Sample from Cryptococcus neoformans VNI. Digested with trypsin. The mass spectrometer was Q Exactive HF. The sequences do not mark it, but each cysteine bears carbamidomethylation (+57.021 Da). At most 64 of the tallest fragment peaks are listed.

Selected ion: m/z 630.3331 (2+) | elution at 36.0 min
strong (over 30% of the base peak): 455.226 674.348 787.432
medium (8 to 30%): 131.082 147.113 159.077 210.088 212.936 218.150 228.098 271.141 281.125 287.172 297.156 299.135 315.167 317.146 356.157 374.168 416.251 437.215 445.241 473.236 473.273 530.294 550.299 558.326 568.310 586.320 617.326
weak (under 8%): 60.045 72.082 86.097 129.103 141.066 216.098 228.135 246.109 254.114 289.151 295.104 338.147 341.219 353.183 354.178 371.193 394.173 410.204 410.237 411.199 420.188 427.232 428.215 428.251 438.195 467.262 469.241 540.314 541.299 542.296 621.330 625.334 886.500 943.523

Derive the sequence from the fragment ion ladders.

Given a precursor m/z of 630.3331 and a charge of 2+, the neutral mass equals 1258.652 Da.

From the C-terminus, the y series, with water plus one proton (19.018) as its origin:
y1 147.113: +128.095 = K
y2 218.150: +71.037 = A
y4 416.251: +198.101 = a gap that may be P + T (this step gives no order)
y5 473.273: +57.022 = G
y6 530.294: +57.021 = G
y7 617.326: +87.032 = S
y8 674.348: +57.022 = G
y9 787.432: +113.084 = L/I
y10 886.500: +99.068 = V
y11 943.523: +57.023 = G
Last y -> MH+ (whole peptide): 316.14 = a gap that may be C(+57.02) + R (this step gives no order)

b ladder, read from the N-terminal end, beginning with a proton (1.007):
b2 159.077: +158.070 = a gap that may be A + S, or G + T (this step gives no order)
b3 246.109: +87.032 = S
b4 317.146: +71.037 = A
b5 374.168: +57.022 = G
b6 473.236: +99.068 = V
b7 586.320: +113.084 = L/I

Sequence with mass gaps: {158.070}SAGVLGSGG{198.101}AK. L = Leu or Ile.

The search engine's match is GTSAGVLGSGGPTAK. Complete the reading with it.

The gap of 158.070 is GT, calculated 158.069.
The gap of 198.101 is PT, calculated 198.100.
The whole peptide comes to 1258.652 Da, against 1258.652 measured.

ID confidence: very high, 99%
Identified fragments: 60.05 -> imm(S); 72.08 -> imm(V); 86.10 -> imm(L/I); 129.10 -> y1-H2O; 131.08 -> a2; 141.07 -> b2-H2O; 147.11 -> y1; 159.08 -> b2; 216.10 -> int(SAG); 218.15 -> y2; 228.10 -> b3-H2O; 228.14 -> int(AGV); 246.11 -> b3; 289.15 -> a4; 299.14 -> b4-H2O; 315.17 -> int(SAGV); 317.15 -> b4; 341.22 -> int(AGVL); 356.16 -> b5-H2O; 374.17 -> b5; 416.25 -> y4; 445.24 -> a6; 455.23 -> b6-H2O; 473.24 -> b6; 473.27 -> y5; 530.29 -> y6; 542.30 -> y13-H2O(2+); 558.33 -> a7; 568.31 -> b7-H2O; 586.32 -> b7; 617.33 -> y7; 621.33 -> precursor-H2O(2+); 625.33 -> b8-H2O; 674.35 -> y8; 787.43 -> y9; 886.50 -> y10; 943.52 -> y11